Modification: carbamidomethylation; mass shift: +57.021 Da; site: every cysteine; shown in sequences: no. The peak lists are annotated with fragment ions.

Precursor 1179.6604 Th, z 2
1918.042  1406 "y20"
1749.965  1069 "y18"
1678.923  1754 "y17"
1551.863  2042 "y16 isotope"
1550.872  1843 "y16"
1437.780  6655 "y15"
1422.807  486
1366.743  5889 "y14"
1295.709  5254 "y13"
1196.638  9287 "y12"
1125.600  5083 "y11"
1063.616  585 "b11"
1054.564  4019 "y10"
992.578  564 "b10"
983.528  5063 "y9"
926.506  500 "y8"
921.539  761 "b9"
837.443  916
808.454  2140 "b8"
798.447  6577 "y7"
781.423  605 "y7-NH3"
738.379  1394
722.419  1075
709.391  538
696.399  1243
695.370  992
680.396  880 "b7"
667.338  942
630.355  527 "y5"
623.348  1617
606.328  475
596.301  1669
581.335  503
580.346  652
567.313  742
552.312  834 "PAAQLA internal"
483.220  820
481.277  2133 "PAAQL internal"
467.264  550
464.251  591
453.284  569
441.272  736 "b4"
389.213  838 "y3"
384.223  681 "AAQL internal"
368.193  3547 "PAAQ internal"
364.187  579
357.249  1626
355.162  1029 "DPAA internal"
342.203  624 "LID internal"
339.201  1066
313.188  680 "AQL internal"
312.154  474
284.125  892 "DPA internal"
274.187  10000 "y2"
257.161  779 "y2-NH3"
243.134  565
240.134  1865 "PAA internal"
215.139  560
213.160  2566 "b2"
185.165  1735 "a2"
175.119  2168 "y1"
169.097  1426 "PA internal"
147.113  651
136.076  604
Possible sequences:
* VLIDPAAQLAAVAAAGQPAQLDVR (secure, 99%)
Calculated monoisotopic mass: 2357.3067 Da | Error: -0.2 ppm | Intensity explained: 81% | Precursor neutral mass: 2357.306 Da | Residues whose order the peaks leave open: V1-L2, I3-D4, P5-A6, P18-A19, Q20-L21

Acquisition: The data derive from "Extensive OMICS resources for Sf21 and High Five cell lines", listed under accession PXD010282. Species listed for the study: Spodoptera frugiperda and Trichoplusia ni. Protein digestion was performed with trypsin. Fragment m/z values are singly charged equivalents where a charge could be assigned, and as recorded otherwise.